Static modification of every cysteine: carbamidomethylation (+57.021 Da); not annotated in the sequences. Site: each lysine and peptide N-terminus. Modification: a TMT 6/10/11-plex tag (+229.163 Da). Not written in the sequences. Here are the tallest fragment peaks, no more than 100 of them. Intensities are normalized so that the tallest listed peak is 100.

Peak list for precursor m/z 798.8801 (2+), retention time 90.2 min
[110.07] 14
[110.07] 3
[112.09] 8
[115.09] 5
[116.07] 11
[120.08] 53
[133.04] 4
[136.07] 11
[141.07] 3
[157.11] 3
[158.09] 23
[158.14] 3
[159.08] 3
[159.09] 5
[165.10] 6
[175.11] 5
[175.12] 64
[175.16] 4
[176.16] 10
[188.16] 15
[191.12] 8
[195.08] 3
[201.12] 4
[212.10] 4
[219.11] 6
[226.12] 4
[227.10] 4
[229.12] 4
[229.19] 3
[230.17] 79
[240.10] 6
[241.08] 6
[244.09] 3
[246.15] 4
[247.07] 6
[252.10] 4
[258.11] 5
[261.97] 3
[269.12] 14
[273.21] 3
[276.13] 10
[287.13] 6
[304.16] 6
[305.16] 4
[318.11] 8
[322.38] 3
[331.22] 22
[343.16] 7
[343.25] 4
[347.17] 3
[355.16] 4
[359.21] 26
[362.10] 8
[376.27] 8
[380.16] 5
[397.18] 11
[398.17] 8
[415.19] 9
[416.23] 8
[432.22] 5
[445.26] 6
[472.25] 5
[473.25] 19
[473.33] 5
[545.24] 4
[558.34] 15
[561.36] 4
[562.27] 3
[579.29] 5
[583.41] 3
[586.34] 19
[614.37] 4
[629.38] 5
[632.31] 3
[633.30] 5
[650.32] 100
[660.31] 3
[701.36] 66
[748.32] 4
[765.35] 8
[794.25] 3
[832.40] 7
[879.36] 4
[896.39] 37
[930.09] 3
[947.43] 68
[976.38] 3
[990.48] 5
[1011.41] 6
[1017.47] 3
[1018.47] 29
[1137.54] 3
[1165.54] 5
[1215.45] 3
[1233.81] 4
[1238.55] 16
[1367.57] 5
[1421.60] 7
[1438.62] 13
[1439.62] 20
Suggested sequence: EGGIDMDAFQER (almost certain)
Share of listed intensity explained: 73%; Bond coverage: 11 of 11; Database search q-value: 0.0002; Source protein: General transcription factor IIE subunit 1 (GTF2E1, P29083); Protein positions: 297-308; Protein's organism: Homo sapiens; Order not fixed by the main ion series: none
Annotation:
mz,ion
175.12,y1
304.16,y2
432.22,y3
579.29,y4
650.32,y5
765.35,y6
896.39,y7
1011.41,y8
1238.55,y11
359.21,b1
416.23,b2
473.25,b3
586.34,b4
701.36,b5
832.40,b6
947.43,b7
1018.47,b8
1165.54,b9
157.11,y1-H2O
158.09,y1-NH3
287.13,y2-NH3
415.19,y3-NH3
562.27,y4-NH3
632.31,y5-H2O
633.30,y5-NH3
748.32,y6-NH3
879.36,y7-NH3
331.22,a1
445.26,a3
558.34,a4
990.48,a8
1137.54,a9
191.12,int. AF-CO
201.12,int. ID-CO
219.11,int. AF
229.12,int. ID
240.10,int. QE-H2O
247.07,int. DM
258.11,int. QE
276.13,int. FQ
318.11,int. MDA
343.16,int. GGID
347.17,int. AFQ
362.10,int. DMD
112.09,imm. R-NH3
120.08,imm. F
230.17,cleaved tag

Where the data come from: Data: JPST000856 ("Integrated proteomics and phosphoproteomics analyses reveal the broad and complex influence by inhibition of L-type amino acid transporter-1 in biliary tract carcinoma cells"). Species sampled: Homo sapiens. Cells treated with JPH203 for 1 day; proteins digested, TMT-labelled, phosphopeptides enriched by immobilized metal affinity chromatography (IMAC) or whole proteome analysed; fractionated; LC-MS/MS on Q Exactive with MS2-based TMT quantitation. Conditions of this sample: strain: KKU-100; material: biliary tract cancer cells; extract: whole proteome. Protein digestion was performed with trypsin. MS/MS acquired on Q Exactive.